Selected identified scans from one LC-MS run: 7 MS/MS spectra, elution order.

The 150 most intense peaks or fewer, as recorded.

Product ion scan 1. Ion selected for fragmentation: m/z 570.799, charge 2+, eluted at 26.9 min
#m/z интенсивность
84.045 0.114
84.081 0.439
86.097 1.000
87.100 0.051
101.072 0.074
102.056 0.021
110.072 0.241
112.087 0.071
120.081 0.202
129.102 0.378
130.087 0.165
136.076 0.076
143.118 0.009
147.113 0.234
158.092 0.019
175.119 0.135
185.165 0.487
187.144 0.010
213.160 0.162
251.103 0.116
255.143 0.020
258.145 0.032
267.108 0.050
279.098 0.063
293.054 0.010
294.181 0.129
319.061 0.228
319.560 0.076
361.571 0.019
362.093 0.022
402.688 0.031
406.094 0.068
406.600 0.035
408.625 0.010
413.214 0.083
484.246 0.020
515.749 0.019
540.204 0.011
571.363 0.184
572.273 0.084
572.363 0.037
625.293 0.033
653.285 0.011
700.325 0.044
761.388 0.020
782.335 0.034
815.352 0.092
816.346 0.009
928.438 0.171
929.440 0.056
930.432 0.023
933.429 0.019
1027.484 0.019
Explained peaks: y1+ +K (147.113), y3+ +HE (413.214), y4+ +A (484.246), y6+ +ES (700.325), y7+ +D (815.352), y8+ +L (928.438), b2+ +IV (213.160), y1-H2O+ (129.102), y1-NH3+ (130.087), y2-H2O+ (258.145), a2+ (185.165), int HE (267.108), Imm-E-H2O (84.045), Imm-K-NH3 (84.081), Imm-L/I (86.097), Imm-E (102.056), Imm-H (110.072), Imm-L/I isotope (87.100), y8+ isotope (929.440)
Assignment: IVLDESAHEK
Certainty: high

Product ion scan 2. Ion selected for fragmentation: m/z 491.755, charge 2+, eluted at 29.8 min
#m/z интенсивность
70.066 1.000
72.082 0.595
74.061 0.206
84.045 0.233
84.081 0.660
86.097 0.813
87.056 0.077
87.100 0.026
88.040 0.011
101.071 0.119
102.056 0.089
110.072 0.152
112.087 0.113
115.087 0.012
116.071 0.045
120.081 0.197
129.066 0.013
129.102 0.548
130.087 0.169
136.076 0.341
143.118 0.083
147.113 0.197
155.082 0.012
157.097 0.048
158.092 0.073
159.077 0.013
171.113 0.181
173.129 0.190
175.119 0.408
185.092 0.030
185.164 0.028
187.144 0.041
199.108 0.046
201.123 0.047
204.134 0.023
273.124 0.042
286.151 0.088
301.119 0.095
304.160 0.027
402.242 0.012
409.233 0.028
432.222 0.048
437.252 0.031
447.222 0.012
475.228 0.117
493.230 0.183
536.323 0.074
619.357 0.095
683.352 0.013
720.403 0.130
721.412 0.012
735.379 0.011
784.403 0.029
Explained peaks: y1+ +R (175.119), y3+ +YV (437.252), y4+ +V (536.323), y5+ +M(ox) (683.352), y6+ +T (784.403), b2+ +TP (199.108), y1-NH3+ (158.092), y5-CH4SO+ (619.357), y6-CH4SO+ (720.403), a1+ (74.061), a2+ (171.113), Imm-P (70.066), Imm-V (72.082), Imm-R-NH3 (112.087), Imm-Y (136.076), y6-CH4SO+ isotope (721.412)
Assignment: TPTM(ox)VYVR
Certainty: high
Source protein: Phospholipid-transporting ATPase 3 (ALA3, Q9XIE6)

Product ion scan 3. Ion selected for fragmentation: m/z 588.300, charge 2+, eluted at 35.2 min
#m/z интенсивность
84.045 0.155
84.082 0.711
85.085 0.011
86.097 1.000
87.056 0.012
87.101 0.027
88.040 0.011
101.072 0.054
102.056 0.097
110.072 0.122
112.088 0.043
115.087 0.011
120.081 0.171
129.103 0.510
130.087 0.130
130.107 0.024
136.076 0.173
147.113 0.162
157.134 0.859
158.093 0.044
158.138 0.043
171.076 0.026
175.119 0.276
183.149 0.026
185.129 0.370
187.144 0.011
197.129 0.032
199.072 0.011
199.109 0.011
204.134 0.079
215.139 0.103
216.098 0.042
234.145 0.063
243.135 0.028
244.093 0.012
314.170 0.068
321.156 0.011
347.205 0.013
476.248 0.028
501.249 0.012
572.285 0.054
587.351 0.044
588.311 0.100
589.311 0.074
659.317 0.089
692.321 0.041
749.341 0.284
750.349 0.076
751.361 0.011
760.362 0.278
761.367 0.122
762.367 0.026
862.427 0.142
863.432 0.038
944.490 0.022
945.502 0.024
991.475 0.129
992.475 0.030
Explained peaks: y1+ +R (175.119), y3+ +TA (347.205), y4+ +E (476.248), y6+ +SE (692.321), y7+ +G (749.341), y8+ +L (862.427), y9+ +E (991.475), b2+ +AI (185.129), b3+ +E (314.170), y1-NH3+ (158.093), a2+ (157.134), int IE-CO (215.139), int IE (243.135), Imm-E-H2O (84.045), Imm-L/I (86.097), Imm-E (102.056), Imm-R-NH3 (112.088), Imm-L/I isotope (87.101), a2+ isotope (158.138), y7+ isotope (750.349), y8+ isotope (863.432), y9+ isotope (992.475)
Assignment: AIELGSEETAR
Certainty: high

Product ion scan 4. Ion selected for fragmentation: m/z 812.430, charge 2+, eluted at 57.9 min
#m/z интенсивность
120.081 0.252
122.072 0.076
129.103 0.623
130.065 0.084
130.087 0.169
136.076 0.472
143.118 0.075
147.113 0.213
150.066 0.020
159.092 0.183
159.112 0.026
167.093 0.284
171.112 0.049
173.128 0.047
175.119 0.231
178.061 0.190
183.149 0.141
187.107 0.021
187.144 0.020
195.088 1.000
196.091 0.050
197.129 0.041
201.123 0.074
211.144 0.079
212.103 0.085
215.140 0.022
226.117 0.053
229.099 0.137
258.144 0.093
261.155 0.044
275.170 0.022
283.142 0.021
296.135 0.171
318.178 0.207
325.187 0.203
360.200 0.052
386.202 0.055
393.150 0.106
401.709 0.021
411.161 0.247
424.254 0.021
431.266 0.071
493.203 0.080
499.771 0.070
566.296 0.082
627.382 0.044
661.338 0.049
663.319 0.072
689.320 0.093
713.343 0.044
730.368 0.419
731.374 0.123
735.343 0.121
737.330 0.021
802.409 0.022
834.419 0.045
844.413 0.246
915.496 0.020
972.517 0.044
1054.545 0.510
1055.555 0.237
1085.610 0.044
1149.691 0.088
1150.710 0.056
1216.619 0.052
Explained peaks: y1+ +K (147.113), y2+ +N (261.155), y3+ +G (318.178), y4+ +I (431.266), b2+ +GH (195.088), b3+ +T (296.135), b4+ +D (411.161), b7+ +PNI (735.343), b8+ +V (834.419), y1-H2O+ (129.103), y1-NH3+ (130.087), y6-CH4SO+ (627.382), b4-H2O+ (393.150), b14-H2O++ (730.368), a2+ (167.093), int PNI (325.187), int PNIV (424.254), b2+ isotope (196.091)
Assignment: GHTDPNIVVM(ox)LIGNK
Certainty: high
Source protein: Ras-related protein RABA1a (RABA1A, P28185)

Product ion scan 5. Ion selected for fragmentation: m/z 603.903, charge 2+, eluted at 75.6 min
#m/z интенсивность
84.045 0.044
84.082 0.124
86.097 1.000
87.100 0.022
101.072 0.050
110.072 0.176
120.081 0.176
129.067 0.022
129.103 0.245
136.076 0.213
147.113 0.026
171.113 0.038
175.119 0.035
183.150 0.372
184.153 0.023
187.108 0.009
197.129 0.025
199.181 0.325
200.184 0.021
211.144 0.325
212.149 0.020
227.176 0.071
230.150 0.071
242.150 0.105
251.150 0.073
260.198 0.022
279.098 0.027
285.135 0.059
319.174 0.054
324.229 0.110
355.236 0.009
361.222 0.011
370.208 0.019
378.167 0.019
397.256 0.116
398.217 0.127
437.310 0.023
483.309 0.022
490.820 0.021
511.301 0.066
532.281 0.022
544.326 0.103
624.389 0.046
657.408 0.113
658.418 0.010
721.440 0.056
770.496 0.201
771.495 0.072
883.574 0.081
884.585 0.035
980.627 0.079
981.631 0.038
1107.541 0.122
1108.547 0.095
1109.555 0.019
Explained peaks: y1+ +K (147.113), y2+ +L (260.198), y3+ +H (397.256), y4+ +F (544.326), y5+ +I (657.408), y6+ +I (770.496), y7+ +L (883.574), y8+ +P (980.627), y8++ (490.820), b2+ +II (227.176), b3+ +P (324.229), b4+ +L (437.310), y1-H2O+ (129.103), a2+ (199.181), int IP-CO (183.150), int IP (211.144), int HL (251.150), int FH (285.135), int IFH (398.217), int IIFH (511.301), int PLIIFH (721.440), Imm-K-NH3 (84.082), Imm-L/I (86.097), Imm-H (110.072), Imm-F (120.081), Imm-L/I isotope (87.100), int IP-CO isotope (184.153), a2+ isotope (200.184), int IP isotope (212.149), y6+ isotope (771.495), y7+ isotope (884.585), y8+ isotope (981.631)
Assignment: IIPLIIFHLK
Certainty: high

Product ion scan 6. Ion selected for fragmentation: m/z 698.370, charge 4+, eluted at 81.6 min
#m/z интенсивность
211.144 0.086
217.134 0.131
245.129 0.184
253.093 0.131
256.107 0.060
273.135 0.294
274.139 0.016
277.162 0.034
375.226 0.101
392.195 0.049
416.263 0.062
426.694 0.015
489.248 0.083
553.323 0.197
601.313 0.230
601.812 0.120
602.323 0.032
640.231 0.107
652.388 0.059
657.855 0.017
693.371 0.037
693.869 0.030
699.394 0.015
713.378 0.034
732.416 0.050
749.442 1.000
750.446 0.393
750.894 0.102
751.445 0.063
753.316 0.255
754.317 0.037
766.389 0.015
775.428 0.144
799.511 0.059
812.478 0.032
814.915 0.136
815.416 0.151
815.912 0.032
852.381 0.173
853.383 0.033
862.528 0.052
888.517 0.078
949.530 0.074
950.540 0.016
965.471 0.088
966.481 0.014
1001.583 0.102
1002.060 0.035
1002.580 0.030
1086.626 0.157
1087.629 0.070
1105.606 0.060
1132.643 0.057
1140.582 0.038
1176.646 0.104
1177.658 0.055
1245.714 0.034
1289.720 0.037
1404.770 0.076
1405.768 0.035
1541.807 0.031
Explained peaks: y3+ +LQR (416.263), y4+ +H (553.323), y4++ (277.162), y5+ +V (652.388), y6+ +P (749.442), y6++ (375.226), y7+ +I (862.528), y9+ +NE (1105.606), y10+ +A (1176.646), y11+ +I (1289.720), y12+ +D (1404.770), y13+ +H (1541.807), y6-NH3+ (732.416), a2+ (273.135), int PL (211.144), int PF-CO (217.134), int PF (245.129), int HD (253.093), int PFF (392.195), int PPFF (489.248), a2+ isotope (274.139), y6+ isotope (750.446), y6+ 2nd isotope (751.445), y10+ isotope (1177.658), y12+ isotope (1405.768)
Assignment: NWPPFFPLIHHDIANEIPVHLQR
Certainty: fairly high

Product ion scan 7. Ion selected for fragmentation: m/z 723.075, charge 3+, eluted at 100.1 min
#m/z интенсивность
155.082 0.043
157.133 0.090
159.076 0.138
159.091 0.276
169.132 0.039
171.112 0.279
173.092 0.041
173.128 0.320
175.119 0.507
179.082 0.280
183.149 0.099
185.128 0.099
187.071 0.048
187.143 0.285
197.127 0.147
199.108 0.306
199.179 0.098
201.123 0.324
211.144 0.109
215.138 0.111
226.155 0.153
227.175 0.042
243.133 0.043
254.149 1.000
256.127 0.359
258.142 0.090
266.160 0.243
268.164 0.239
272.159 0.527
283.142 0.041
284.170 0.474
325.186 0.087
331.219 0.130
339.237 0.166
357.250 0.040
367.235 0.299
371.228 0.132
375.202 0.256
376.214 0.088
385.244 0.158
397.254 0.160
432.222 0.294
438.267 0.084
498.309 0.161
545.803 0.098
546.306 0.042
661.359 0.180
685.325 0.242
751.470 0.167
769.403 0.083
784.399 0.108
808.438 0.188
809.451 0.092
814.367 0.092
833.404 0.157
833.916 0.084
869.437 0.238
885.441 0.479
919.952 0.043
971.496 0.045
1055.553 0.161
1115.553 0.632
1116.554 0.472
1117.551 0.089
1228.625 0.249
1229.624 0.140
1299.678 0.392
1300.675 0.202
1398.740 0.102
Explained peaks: y2+ +HK (284.170), y3+ +L (397.254), y4+ +T (498.309), y5+ +Y (661.359), y6+ +F (808.438), y7+ +Y (971.496), y9+ +GS (1115.553), y10+ +L (1228.625), y11+ +A (1299.678), y12+ +V (1398.740), b2+ +IG (171.112), b3+ +T (272.159), b4+ +L (385.244), y2-H2O+ (266.160), b3-H2O+ (254.149), b4-H2O+ (367.235), b8-H2O+ (751.470), a4+ (357.250), int LGS (258.142), int ATVV (371.228), y9+ isotope (1116.554), y9+ 2nd isotope (1117.551), y10+ isotope (1229.624), y11+ isotope (1300.675)
Assignment: IGTLIATVVALGSYFYTLHK
Certainty: high

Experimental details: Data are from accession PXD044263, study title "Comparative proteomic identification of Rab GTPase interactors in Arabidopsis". Source species: Arabidopsis thaliana. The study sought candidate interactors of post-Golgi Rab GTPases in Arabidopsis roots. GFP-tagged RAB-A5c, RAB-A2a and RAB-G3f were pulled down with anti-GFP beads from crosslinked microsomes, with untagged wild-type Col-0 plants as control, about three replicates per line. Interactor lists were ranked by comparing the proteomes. Sample conditions: strain: Col-0; material: roots; treatment: naphthyl acetic acid; dose: 5 µM; time: 3 days after treatment (17 days growth); medium: 0.3x Murashige and Skoog, 1% sucrose, liquid; extract: anti-GFP co-immunoprecipitation of crosslinked microsomes. Digestion: trypsin. Data acquired on Q Exactive.